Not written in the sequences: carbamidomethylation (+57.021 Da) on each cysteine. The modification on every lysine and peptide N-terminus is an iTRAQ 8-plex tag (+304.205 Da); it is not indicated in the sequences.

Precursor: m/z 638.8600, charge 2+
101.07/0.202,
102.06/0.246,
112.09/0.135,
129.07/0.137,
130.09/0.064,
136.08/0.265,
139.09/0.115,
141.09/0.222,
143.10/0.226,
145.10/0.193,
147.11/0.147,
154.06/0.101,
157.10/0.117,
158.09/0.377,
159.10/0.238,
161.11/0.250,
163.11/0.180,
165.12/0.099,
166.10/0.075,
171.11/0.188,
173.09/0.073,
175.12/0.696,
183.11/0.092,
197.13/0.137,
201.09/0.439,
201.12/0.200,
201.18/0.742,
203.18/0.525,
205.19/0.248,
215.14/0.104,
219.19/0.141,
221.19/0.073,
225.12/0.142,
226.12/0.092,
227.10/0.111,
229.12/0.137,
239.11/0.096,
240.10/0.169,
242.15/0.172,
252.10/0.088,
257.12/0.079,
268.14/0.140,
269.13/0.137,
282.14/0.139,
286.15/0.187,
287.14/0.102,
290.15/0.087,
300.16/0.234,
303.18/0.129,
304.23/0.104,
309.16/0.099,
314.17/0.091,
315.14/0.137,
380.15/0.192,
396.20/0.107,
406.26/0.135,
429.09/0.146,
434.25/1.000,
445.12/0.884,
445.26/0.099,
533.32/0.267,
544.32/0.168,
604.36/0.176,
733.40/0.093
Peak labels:
175.12 → y1
303.18 → y2
544.32 → y4
434.25 → b1
533.32 → b2
604.36 → b3
733.40 → b4
158.09 → y1-NH3
286.15 → y2-NH3
406.26 → a1
282.14 → internal VAE-H2O
300.16 → internal VAE
314.17 → internal AEL
101.07 → immonium Q
102.06 → immonium E
112.09 → immonium R-NH3
Proposed sequence: EVAELQQR
Match confidence: very strong
Also possible: none in contention
Modifications: only the fixed ones
From protein: Hook microtubule-tethering protein 2 (Hook2, A0ABK0LU36)
Position in protein: 308-315
Observed mass: 1275.705 Da
Order not shown by the fragments: L5-Q6

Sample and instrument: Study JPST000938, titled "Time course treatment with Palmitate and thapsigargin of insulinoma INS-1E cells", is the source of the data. The sample under study is from Rattus rattus. Sample conditions: material: INS-1E insulinoma cells; strain: INS-1E. Protease for the digest: trypsin. Note that the data were acquired on LTQ Orbitrap Velos with HCD fragmentation.